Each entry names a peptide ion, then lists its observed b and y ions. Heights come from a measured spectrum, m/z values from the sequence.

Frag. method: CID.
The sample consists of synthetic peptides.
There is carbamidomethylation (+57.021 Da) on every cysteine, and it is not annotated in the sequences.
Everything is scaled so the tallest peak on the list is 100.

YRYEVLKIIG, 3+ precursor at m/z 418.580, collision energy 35
m/z 189.123; h 5; label y2
m/z 242.121; h 1; label b3²⁺
m/z 272.197; h 22; label y5²⁺
m/z 302.207; h 1; label y3
m/z 306.642; h 21; label b4²⁺
m/z 320.172; h 4; label b2
m/z 321.731; h 17; label y6²⁺
m/z 356.177; h 58; label b5²⁺
m/z 386.252; h 1; label y7²⁺
m/z 412.719; h 4; label b6²⁺
m/z 430.302; h 26; label y4
m/z 467.784; h 1; label y8²⁺
m/z 476.766; h 4; label b7²⁺
m/z 483.235; h 3; label b3
m/z 533.308; h 79; label b8²⁺
m/z 543.386; h 64; label y5
m/z 545.835; h 4; label y9²⁺
m/z 589.850; h 100; label b9²⁺
m/z 612.278; h 29; label b4
m/z 642.455; h 12; label y6
m/z 711.346; h 18; label b5
m/z 824.430; h 11; label b6
m/z 952.525; h 3; label b7

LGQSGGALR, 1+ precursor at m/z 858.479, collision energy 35
m/z 288.203; h 5; label y2
m/z 299.171; h 35; label b3
m/z 359.240; h 14; label y3
m/z 386.203; h 100; label b4
m/z 416.262; h 24; label y4
m/z 443.225; h 20; label b5
m/z 473.283; h 74; label y5
m/z 500.246; h 18; label b6
m/z 560.315; h 89; label y6
m/z 571.283; h 59; label b7
m/z 684.367; h 74; label b8
m/z 688.374; h 41; label y7
m/z 745.395; h 39; label y8

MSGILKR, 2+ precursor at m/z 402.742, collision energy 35
m/z 175.119; h 17; label y1
m/z 219.080; h 24; label b2
m/z 265.195; h 3; label y4²⁺
m/z 276.101; h 14; label b3
m/z 293.705; h 70; label y5²⁺
m/z 303.214; h 18; label y2
m/z 337.221; h 100; label y6²⁺
m/z 389.185; h 12; label b4
m/z 416.298; h 64; label y3
m/z 502.269; h 4; label b5
m/z 529.382; h 13; label y4
m/z 586.404; h 92; label y5
m/z 630.364; h 2; label b6
m/z 673.436; h 86; label y6

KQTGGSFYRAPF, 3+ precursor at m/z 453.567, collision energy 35
m/z 166.086; h 2; label y1
m/z 257.161; h 4; label b2
m/z 263.139; h 30; label y2
m/z 280.145; h 3; label b6²⁺
m/z 327.174; h 42; label y5²⁺
m/z 334.176; h 17; label y3
m/z 353.680; h 23; label b7²⁺
m/z 358.208; h 3; label b3
m/z 400.708; h 48; label y6²⁺
m/z 415.230; h 3; label b4
m/z 435.211; h 35; label b8²⁺
m/z 444.224; h 35; label y7²⁺
m/z 472.251; h 8; label b5
m/z 490.277; h 32; label y4
m/z 501.246; h 3; label y9²⁺
m/z 513.262; h 37; label b9²⁺
m/z 548.780; h 75; label b10²⁺
m/z 551.769; h 4; label y10²⁺
m/z 559.283; h 35; label b6
m/z 597.307; h 26; label b11²⁺
m/z 615.799; h 6; label y11²⁺
m/z 653.341; h 100; label y5
m/z 706.352; h 19; label b7
m/z 800.409; h 6; label y6

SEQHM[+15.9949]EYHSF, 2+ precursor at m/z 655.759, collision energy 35
m/z 217.082; h 5; label b2
m/z 253.118; h 10; label y2
m/z 345.140; h 4; label b3
m/z 390.177; h 17; label y3
m/z 461.174; h 2; label b7²⁺
m/z 482.199; h 16; label b4
m/z 483.692; h 13; label y7²⁺
m/z 529.703; h 83; label b8²⁺
m/z 547.722; h 16; label y8²⁺
m/z 553.241; h 23; label y4
m/z 573.219; h 100; label b9²⁺
m/z 612.243; h 3; label y9²⁺
m/z 629.235; h 69; label b5
m/z 682.283; h 11; label y5
m/z 758.277; h 33; label b6
m/z 829.319; h 24; label y6
m/z 921.341; h 35; label b7
m/z 966.377; h 29; label y7
m/z 1058.400; h 14; label b8
m/z 1094.436; h 3; label y8

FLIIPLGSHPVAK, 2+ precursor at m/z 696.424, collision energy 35
m/z 261.160; h 17; label b2
m/z 374.244; h 31; label b3
m/z 414.271; h 4; label y4
m/z 453.264; h 11; label y9²⁺
m/z 487.328; h 11; label b4
m/z 509.806; h 9; label y10²⁺
m/z 551.330; h 2; label y5
m/z 566.348; h 9; label y11²⁺
m/z 584.381; h 3; label b5
m/z 623.371; h 2; label b12²⁺
m/z 638.362; h 3; label y6
m/z 808.468; h 3; label y8
m/z 841.518; h 2; label b8
m/z 905.520; h 100; label y9
m/z 978.577; h 6; label b9
m/z 1018.604; h 9; label y10
m/z 1131.688; h 4; label y11
m/z 1174.698; h 1; label b11
m/z 1244.772; h 1; label y12
m/z 1245.735; h 2; label b12

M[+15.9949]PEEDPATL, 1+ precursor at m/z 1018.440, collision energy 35
m/z 374.138; h 5; label b3
m/z 401.239; h 18; label y4
m/z 503.181; h 11; label b4
m/z 516.266; h 6; label y5
m/z 618.208; h 100; label b5
m/z 645.309; h 10; label y6
m/z 715.260; h 1; label b6
m/z 774.352; h 5; label y7
m/z 786.297; h 34; label b7
m/z 871.404; h 3; label y8
m/z 887.345; h 83; label b8

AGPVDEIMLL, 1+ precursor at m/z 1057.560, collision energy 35
m/z 325.187; h 1; label b4
m/z 440.214; h 6; label b5
m/z 569.257; h 5; label b6
m/z 618.353; h 1; label y5
m/z 682.341; h 27; label b7
m/z 813.381; h 43; label b8
m/z 926.465; h 100; label b9
m/z 929.501; h 5; label y8